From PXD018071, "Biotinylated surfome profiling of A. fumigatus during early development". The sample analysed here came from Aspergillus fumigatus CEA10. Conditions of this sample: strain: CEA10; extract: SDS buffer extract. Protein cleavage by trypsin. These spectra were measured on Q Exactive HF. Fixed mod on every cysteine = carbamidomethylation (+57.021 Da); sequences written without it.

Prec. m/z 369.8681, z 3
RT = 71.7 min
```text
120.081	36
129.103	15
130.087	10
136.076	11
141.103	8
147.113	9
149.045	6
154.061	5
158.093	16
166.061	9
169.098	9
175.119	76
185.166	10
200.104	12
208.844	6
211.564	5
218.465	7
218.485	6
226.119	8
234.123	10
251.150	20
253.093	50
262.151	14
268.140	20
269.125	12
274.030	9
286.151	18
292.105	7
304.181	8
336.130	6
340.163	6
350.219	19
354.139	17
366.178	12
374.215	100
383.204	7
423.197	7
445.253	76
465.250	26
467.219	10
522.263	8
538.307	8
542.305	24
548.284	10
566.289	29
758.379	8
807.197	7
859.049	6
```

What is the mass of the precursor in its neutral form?
Result 1106.582 Da; calc: (m/z − 1.00728) × 3.

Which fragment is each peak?
y1 at 175.119, y3 at 374.215, y4 at 445.253, y5 at 542.305, y7 at 758.379, b3 at 350.219, b4 at 465.250, b5 at 566.289, y1-NH3 at 158.093, y2-NH3 at 286.151, b5-H2O at 548.284, a2 at 185.166, internal PA-CO at 141.103, internal PA at 169.098, internal AQ at 200.104, internal IH at 251.150, internal HD at 253.093, internal HDT-H2O at 336.130, internal HDT at 354.139, internal IHD at 366.178

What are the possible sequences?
{"VIHDTPAAQR": "near certain, 99%"}

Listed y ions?
y1, y3, y4, y5 and y7.

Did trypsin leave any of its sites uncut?
No missed sites.

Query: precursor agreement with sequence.
The deviation from the calculated m/z of 369.8684 is -0.7 ppm.